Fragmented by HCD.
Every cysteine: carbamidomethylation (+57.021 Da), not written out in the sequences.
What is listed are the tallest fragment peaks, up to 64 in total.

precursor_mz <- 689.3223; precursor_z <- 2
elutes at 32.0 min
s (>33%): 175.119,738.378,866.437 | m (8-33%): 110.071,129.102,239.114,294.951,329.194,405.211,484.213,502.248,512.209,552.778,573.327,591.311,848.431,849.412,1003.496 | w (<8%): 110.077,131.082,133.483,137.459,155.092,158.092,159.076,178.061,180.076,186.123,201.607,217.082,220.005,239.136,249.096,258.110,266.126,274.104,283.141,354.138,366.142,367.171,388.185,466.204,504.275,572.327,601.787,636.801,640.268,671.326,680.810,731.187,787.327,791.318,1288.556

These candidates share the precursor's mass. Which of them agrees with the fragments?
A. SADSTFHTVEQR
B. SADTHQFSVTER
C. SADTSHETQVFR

B; SADTHQFSVTER. Matches among the b and y ions: 4 for A, 13 for B and 6 for C.

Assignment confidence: 99%
Labelled peaks:
* 110.071 = imm H
* 131.082 = a2
* 158.092 = y1-NH3
* 159.076 = b2
* 175.119 = y1
* 217.082 = internal-DT
* 239.114 = internal-TH
* 266.126 = internal-HQ
* 274.104 = b3
* 354.138 = internal-DTH
* 367.171 = internal-THQ
* 388.185 = y3-NH3
* 405.211 = y3
* 484.213 = a5
* 502.248 = y8++
* 504.275 = y4
* 512.209 = b5
* 552.778 = y9++
* 591.311 = y5
* 636.801 = y11-H2O++
* 640.268 = b6
* 680.810 = precursor-NH3++
* 738.378 = y6
* 848.431 = y7-H2O
* 849.412 = y7-NH3
* 866.437 = y7
* 1003.496 = y8